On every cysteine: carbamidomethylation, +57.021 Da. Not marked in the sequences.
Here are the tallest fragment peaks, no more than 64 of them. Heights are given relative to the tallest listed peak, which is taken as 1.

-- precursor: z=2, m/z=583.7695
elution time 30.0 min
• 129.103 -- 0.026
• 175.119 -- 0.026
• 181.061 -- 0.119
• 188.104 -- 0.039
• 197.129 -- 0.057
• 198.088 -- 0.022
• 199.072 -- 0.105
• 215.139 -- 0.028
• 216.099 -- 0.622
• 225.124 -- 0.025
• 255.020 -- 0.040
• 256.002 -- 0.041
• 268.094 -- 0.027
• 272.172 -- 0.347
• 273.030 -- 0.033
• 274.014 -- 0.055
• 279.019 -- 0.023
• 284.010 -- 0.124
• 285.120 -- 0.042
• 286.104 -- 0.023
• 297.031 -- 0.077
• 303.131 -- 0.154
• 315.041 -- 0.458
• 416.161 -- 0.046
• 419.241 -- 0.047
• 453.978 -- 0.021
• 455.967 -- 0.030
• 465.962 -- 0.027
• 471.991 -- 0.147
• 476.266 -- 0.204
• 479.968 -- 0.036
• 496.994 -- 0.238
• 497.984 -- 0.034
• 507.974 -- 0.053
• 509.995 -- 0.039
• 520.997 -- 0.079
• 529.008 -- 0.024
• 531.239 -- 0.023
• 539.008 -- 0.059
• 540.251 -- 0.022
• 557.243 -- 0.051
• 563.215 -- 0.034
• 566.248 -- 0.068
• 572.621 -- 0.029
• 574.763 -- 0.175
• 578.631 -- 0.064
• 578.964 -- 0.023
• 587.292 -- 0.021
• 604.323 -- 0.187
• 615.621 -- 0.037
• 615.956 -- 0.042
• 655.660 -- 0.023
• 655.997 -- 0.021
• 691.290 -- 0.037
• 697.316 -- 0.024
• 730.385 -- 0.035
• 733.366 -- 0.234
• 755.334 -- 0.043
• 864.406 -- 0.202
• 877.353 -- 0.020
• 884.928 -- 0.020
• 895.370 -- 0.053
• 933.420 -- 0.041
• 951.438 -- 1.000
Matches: {"SQSMEQGFPR": "99%"}
Modified residues: none
Chemical formula: C48H75N15O17S
Theoretical neutral mass: 1165.5186 Da
Precursor mass error: +5.0 ppm
Share of listed intensity explained: 60%
Bond coverage: 9 of 9
Organism: Homo sapiens
Observed mass: 1165.524 Da
Peak labels: 951.44 (y(8)); 216.10 (b(2)); 272.17 (y(2)); 733.37 (y(6)); 476.27 (y(4)); 864.41 (y(7)); 604.32 (y(5)); 574.76 (precursor-H2O 2+); 303.13 (b(3)); 199.07 (b(2)-NH3); 895.37 (b(8)); 419.24 (y(3)); 416.16 (b(4)-H2O); 285.12 (b(3)-H2O); 933.42 (y(8)-H2O); 188.10 (a(2)); 563.22 (b(5)); 175.12 (y(1)); 286.10 (b(3)-NH3); 198.09 (b(2)-H2O); 540.25 (y(9) 2+); 587.29 (y(5)-NH3); 877.35 (b(8)-H2O)

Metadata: Sample from Homo sapiens. Spectra were acquired by HCD fragmentation.